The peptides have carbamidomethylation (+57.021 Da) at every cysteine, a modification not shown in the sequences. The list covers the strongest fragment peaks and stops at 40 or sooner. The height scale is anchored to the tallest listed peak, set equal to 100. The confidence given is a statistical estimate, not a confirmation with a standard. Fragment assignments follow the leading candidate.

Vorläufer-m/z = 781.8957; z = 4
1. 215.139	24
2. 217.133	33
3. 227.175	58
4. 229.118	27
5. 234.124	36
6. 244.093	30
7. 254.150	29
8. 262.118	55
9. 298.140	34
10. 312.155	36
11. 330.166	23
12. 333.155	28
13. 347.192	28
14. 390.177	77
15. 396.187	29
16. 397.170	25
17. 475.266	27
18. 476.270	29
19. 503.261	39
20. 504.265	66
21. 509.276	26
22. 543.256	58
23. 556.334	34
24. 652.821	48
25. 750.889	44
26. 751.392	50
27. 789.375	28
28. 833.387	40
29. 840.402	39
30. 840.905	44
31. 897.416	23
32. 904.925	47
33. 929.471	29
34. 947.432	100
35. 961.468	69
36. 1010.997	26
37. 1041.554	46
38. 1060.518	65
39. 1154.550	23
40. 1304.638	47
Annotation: 298.140 (internal PEA); 312.155 (internal DIT-H2O); 330.166 (internal DIT); 396.187 (b4-H2O); 397.170 (b4-NH3); 509.276 (y4); 543.256 (b5-H2O); 789.375 (b7); 840.402 (y14²⁺); 840.905 (y14²⁺ M+1); 897.416 (y7); 904.925 (y15²⁺); 929.471 (y16-CH4SO²⁺); 961.468 (y16²⁺); 1010.997 (y17²⁺); 1154.550 (y9)
Assignment: EGINFIDITTVLQ[+0.9840]DPEALKECIDSM[+15.9949]KK - fairly high
Calculated monoisotopic mass: 3123.5356 Da | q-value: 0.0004

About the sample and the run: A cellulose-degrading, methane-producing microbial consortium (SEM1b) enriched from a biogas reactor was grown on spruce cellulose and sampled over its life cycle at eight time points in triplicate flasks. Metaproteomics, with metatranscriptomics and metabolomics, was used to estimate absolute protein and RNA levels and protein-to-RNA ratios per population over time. Experimental condition: organism: SEM1b microbial consortium (Ruminiclostridium thermocellum, Coprothermobacter proteolyticus, Methanothermobacter thermautotrophicus and others); material: cells from culture; medium: spruce cellulose medium; time: 13 h. Proteins were cut into peptides with trypsin. The peptide ions were fragmented by HCD; the mass spectrometer was Q Exactive.